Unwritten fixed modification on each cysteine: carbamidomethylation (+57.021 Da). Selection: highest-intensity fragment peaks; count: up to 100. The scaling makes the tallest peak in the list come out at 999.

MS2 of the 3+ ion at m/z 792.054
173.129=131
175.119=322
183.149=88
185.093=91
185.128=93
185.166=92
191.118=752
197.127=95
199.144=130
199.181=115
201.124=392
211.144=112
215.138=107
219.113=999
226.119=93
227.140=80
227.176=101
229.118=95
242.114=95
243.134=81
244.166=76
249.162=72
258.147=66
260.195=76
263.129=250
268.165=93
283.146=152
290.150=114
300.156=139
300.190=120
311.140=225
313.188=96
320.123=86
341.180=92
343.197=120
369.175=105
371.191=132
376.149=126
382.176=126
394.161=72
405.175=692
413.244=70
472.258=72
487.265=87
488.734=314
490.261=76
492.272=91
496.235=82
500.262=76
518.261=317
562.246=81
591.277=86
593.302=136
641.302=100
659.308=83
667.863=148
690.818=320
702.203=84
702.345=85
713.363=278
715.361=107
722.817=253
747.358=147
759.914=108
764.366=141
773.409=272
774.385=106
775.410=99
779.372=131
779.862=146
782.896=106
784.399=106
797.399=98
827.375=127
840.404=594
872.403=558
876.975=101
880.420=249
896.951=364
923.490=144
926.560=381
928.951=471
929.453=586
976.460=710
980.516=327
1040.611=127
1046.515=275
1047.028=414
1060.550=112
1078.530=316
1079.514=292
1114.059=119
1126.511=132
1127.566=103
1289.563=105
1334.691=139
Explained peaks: a2 191.118 | b2 219.113 | y2 260.195 | b3 290.150 | int ADI 300.156 | int ISV 300.190 | int AADI 371.191 | b4 405.175 | b5 518.261 | y12-CH4SO 2+ 690.818 | y12 2+ 722.817 | y13-CH4SO 2+ 747.358 | y13 2+ 779.372 | y15-CH4SO 2+ 840.404 | y15 2+ 872.403 | y16-CH4SO 2+ 896.951 | y16 2+ 928.951 | y16 2+ isotope 929.453 | y19 2+ 1078.530 | y20 2+ 1114.059
Putative peptide: FAADIISVLAM[+15.9949]TM[+15.9949]SGERECLK (high, 90%)
Modified residues: oxidation on M11 and oxidation on M13
Formula: C100H168N26O34S3
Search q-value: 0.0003
Neutral mass: 2373.140 Da
Residues the ladder does not order: S7-V8, A10-C19, L20-K21

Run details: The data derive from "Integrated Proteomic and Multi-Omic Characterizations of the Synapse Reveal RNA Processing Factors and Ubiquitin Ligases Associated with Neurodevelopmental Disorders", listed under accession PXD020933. Species listed for the study: Homo sapiens and Mus musculus. Recorded for this sample: strain: hiPSC-derived induced neurons; material: induced neurons; time: 3 weeks; extract: postsynaptic density fraction. Enzymatic digestion was performed using trypsin. Instrument: Q Exactive; fragmentation: HCD.